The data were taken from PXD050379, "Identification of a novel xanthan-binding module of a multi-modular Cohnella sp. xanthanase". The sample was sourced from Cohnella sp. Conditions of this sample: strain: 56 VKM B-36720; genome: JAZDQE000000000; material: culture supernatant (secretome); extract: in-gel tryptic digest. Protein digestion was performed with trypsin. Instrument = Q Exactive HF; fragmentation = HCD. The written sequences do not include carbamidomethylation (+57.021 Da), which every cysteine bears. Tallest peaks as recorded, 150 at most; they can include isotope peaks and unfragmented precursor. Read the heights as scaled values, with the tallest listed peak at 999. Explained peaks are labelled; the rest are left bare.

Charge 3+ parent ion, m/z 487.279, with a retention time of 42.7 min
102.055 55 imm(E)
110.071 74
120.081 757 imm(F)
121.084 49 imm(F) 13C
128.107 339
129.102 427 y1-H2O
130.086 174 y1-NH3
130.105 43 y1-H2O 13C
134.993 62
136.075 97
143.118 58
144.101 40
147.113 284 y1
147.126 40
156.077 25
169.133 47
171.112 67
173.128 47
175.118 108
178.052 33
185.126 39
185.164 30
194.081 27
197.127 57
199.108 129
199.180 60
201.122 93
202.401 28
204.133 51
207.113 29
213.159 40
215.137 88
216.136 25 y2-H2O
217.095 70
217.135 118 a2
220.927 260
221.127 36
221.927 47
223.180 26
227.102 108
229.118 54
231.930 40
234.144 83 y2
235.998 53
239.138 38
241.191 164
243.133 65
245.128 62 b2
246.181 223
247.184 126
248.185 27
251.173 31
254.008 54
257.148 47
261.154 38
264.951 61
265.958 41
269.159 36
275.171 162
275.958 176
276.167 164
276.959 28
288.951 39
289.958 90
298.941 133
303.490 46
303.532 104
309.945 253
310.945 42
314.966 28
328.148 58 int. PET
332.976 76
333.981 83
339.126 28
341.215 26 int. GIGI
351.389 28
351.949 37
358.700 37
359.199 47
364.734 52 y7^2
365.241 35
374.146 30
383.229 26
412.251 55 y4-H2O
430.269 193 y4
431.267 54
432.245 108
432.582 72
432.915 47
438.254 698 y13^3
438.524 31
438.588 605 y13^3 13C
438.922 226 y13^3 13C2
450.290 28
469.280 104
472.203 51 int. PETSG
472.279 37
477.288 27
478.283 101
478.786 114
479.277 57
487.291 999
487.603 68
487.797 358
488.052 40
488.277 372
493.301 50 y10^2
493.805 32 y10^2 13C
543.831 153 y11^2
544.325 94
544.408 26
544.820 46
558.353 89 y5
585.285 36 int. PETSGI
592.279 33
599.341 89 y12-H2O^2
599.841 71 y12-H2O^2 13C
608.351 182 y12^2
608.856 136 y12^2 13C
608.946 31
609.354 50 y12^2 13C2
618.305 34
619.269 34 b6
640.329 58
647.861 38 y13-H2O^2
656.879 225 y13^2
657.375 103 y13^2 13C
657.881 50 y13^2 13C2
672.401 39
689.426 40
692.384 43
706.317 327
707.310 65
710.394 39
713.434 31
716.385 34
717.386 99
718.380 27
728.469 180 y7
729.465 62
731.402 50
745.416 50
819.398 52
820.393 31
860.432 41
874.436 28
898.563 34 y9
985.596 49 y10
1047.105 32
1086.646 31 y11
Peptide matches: {"FPETSGIGIKPVSK": "99%"}
PTMs: none; Calculated monoisotopic mass: 1458.8082 Da; Cleavages seen: 11 of 13; Protein: Isocitrate dehydrogenase [NADP] (icd, A0ABT6TD27); Measured neutral mass: 1458.815 Da